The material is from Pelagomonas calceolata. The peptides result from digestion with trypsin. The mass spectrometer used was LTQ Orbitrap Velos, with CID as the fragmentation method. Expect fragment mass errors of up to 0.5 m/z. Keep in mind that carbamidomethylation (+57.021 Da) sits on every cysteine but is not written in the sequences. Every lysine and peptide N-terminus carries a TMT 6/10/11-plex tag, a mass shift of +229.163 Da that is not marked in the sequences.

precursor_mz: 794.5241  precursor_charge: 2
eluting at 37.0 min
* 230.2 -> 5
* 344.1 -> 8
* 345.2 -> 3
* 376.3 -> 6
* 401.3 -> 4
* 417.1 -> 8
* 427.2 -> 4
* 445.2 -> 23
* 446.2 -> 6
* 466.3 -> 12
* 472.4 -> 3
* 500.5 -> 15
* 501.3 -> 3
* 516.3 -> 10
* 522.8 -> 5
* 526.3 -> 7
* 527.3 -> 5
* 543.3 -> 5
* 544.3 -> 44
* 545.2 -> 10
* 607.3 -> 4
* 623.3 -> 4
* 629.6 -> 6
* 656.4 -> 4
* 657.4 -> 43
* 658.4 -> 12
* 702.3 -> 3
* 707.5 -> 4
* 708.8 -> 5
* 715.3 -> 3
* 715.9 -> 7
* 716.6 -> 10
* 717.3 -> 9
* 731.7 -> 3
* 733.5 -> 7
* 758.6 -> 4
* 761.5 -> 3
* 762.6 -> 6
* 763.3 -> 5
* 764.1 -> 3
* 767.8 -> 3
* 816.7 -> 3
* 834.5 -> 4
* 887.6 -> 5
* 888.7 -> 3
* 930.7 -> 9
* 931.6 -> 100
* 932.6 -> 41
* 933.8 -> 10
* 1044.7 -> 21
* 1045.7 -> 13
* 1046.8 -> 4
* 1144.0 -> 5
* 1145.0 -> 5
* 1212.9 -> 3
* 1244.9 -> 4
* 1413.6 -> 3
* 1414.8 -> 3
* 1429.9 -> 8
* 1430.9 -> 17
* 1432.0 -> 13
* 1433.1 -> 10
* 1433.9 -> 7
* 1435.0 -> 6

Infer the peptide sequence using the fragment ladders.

The 2+ precursor at m/z 794.5241 corresponds to a neutral mass of 1587.034 Da.

y series, read from the C-terminus, beginning at water plus a proton (19.018):
y1 376.3: +357.3 = K(+229.16)
y2 733.5: +357.2 = K(+229.16)
y3 834.5: +101.0 = T
y4 931.6: +97.1 = P
y5 1044.7: +113.1 = L/I
y7 1244.9: +200.2 = a gap (could be A + E, or L/I + S, or T + V, in either order)
From: last y ion; to: whole peptide (MH+); difference: 343.1 = N with the terminal +229.16

b ions, from the N-terminus, starting at a proton (1.007):
b1 344.1: +343.1 = N with the terminal +229.16
b2 445.2: +101.1 = T
b3 544.3: +99.1 = V
b4 657.4: +113.1 = L/I
b? 1212.9: +555.5 = a stretch of undetermined residues
From the last b ion to the whole peptide (MH+, less water): 357.1 = K(+229.16)

The match is the peptide NTVIPTKK. Its calculated mass is 1587.033 Da. These steps cannot tell L from I.

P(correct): 99%
Matched peaks:
376.3 → y1 +K
733.5 → y2 +K
834.5 → y3 +T
931.6 → y4 +P
466.3 → y4++
1044.7 → y5 +I
522.8 → y5++
1244.9 → y7 +TV
344.1 → b1 +N
445.2 → b2 +T
544.3 → b3 +V
657.4 → b4 +I
1212.9 → b7 +PTK
716.6 → y2-NH3
427.2 → b2-H2O
526.3 → b3-H2O
516.3 → a3
446.2 → b2 isotope
545.2 → b3 isotope
658.4 → b4 isotope
932.6 → y4 isotope
1045.7 → y5 isotope